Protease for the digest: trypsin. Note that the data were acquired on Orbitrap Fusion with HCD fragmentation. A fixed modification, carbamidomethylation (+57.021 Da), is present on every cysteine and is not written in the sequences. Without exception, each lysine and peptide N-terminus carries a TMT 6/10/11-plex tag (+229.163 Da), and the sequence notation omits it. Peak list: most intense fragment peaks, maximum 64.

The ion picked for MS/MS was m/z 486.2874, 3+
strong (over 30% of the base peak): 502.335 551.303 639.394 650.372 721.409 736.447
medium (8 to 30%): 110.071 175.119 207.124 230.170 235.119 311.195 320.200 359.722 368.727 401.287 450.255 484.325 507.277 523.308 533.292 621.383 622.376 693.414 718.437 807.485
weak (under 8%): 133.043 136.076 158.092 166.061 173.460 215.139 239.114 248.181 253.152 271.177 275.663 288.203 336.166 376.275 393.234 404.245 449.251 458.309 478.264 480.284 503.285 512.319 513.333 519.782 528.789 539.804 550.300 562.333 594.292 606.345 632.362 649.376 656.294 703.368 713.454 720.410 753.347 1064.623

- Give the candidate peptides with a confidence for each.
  {"YGTVAPHTLIR": "99%"}

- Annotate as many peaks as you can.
  110.071 -> immonium H | 136.076 -> immonium Y | 158.092 -> y1-NH3 | 175.119 -> y1 | 207.124 -> int. PH-CO | 215.139 -> int. TL | 230.170 -> tag ion | 235.119 -> int. PH | 239.114 -> int. HT | 271.177 -> y2-NH3 | 288.203 -> y2 | 311.195 -> y5-H2O(2+) | 320.200 -> y5(2+) | 336.166 -> int. PHT | 359.722 -> y6-H2O(2+) | 368.727 -> y6(2+) | 393.234 -> b1 | 401.287 -> y3 | 404.245 -> y7(2+) | 449.251 -> int. PHTL | 450.255 -> b2 | 478.264 -> b7(2+) | 480.284 -> p-H2O(3+) | 484.325 -> y4-H2O | 502.335 -> y4 | 519.782 -> b8-H2O(2+) | 523.308 -> a3 | 528.789 -> b8(2+) | 533.292 -> b3-H2O | 551.303 -> b3 | 562.333 -> int. PHTLI | 621.383 -> y5-H2O | 622.376 -> a4 | 632.362 -> b4-H2O | 639.394 -> y5 | 650.372 -> b4 | 693.414 -> a5 | 718.437 -> y6-H2O | 721.409 -> b5 | 736.447 -> y6 | 807.485 -> y7 | 1064.623 -> y10

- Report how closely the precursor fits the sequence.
  Against the calculated m/z of 486.2873, the error is +0.2 ppm.

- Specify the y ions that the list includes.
  y1, y2, y3, y4, y5, y6, y7 and y10.

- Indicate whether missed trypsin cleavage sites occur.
  Zero.